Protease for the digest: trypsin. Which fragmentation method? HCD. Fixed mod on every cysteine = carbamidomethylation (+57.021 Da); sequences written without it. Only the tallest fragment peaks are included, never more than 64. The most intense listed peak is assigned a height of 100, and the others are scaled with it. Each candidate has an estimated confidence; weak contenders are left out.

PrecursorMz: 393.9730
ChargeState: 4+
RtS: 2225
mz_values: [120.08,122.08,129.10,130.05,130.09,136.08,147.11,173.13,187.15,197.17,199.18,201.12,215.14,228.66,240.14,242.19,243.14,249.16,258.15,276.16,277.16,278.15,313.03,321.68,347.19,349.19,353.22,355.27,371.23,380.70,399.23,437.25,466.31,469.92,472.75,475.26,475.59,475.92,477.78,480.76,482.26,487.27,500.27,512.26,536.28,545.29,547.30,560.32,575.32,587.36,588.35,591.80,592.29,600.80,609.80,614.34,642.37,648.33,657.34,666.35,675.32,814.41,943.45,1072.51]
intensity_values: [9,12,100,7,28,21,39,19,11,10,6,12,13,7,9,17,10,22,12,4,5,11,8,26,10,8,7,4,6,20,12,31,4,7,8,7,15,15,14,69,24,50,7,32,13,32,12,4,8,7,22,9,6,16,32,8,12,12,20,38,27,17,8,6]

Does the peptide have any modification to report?
No, there is none to report.

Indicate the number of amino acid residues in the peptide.
Peptide length = 13 residues.

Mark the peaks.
{"129.10": "y1-H2O", "130.09": "y1-NH3", "147.11": "y1", "173.13": "internal SL-CO", "201.12": "internal SL", "215.14": "internal LE-CO", "242.19": "b2", "243.14": "internal LE", "258.15": "y2-H2O", "276.16": "y2", "347.19": "y3", "353.22": "internal KLE-H2O", "355.27": "b3", "371.23": "internal KLE", "380.70": "y6^2+", "437.25": "y7^2+", "466.31": "b4-H2O", "475.26": "y4", "480.76": "y8^2+", "487.27": "y12^3+", "500.27": "internal KLEE", "536.28": "y9-H2O^2+", "545.29": "y9^2+", "600.80": "y10-H2O^2+", "609.80": "y10^2+", "657.34": "y11-H2O^2+", "666.35": "y11^2+"}

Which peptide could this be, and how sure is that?
- LKLEESLREQAEK - confident, 99%

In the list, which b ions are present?
b2 and b3.

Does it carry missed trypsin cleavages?
The peptide has 2, after K2 and R8.

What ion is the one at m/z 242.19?
At m/z 242.19: b2, corresponding to the first 2 residues (LK), charge 1+.

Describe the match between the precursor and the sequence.
Against the calculated m/z of 393.9702, the error is +7.0 ppm.